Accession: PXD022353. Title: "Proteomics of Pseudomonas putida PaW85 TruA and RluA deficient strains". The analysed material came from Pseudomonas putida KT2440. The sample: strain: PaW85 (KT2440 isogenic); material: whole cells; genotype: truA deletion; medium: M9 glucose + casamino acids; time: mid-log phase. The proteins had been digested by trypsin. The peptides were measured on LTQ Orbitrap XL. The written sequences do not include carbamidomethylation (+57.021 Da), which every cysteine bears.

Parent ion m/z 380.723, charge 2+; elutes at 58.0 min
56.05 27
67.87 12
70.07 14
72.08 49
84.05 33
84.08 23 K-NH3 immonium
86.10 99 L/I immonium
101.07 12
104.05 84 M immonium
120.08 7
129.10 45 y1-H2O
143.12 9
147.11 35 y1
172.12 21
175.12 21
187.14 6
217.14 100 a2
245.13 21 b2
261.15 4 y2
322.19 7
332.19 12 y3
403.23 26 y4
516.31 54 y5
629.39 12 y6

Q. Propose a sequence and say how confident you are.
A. MLIAANK
Conf.: 99%

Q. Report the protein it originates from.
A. Peptidyl-prolyl cis-trans isomerase (slyD, Q88PS2), residues 1 to 7.